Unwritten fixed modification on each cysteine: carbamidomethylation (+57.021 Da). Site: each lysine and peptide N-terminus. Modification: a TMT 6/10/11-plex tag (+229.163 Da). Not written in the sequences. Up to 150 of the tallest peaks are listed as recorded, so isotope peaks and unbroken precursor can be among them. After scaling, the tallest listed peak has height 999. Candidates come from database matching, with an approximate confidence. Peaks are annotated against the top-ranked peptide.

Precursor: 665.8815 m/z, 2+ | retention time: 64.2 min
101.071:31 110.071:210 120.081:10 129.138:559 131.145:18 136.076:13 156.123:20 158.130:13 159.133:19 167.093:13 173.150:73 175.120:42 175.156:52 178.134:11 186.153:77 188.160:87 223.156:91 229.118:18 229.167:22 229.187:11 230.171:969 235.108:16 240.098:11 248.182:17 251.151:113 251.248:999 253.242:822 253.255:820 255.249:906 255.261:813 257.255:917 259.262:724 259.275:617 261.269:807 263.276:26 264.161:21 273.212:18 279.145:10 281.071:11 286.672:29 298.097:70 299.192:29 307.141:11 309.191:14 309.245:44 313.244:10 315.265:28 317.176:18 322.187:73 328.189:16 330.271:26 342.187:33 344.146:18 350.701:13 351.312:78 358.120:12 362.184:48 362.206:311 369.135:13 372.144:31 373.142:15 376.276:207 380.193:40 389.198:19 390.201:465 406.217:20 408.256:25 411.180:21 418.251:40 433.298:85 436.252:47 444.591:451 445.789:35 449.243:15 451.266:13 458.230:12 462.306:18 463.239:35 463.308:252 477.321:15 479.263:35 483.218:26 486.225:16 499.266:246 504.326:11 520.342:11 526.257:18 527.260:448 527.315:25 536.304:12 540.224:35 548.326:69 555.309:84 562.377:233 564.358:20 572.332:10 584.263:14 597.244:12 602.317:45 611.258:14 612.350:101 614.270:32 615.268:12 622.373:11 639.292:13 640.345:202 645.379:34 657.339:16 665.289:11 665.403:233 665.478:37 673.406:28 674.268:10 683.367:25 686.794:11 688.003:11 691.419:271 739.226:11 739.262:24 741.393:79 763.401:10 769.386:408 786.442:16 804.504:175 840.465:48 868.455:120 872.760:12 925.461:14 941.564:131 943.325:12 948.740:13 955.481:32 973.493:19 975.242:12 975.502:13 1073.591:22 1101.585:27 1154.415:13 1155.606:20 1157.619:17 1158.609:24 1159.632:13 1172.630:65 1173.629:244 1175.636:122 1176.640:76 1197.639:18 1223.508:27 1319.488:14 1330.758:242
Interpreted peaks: 376.28 is y1; 463.31 is y2; 562.38 is y3; 691.42 is y4; 804.50 is y5; 941.56 is y6; 390.20 is b1; 527.26 is b2; 640.35 is b3; 769.39 is b4; 868.46 is b5; 955.48 is b6; 673.41 is y4-H2O; 362.21 is a1; 499.27 is a2; 612.35 is a3; 741.39 is a4; 840.47 is a5; 1330.76 is p; 362.18 is int(HLE-H2O); 380.19 is int(HLE); 479.26 is int(HLEV); 110.07 is imm(H); 230.17 is intact tag; 129.14 is reporter; 131.15 is reporter
Best hit: CHLEVSK (99%)
Elemental formula: C52[13C]8H101N13[15N]2O16S
Calculated monoisotopic mass: 1329.7481 Da
Explained intensity: 34%
Backbone bonds with an ion: 6 of 6
Precursor neutral mass: 1329.748 Da
Order taken from the database: none

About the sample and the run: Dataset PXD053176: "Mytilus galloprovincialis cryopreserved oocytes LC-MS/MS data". Species: Mytilus galloprovincialis. Sample details: material: oocytes; multiplexed conditions: seawater control, DMSO 1.5 M, ethylene glycol 1.5 M, each cryoprotectant with flash freezing or monitored slow freezing; fraction: 4. Proteins were cut into peptides with trypsin. The data come from LTQ Orbitrap Elite.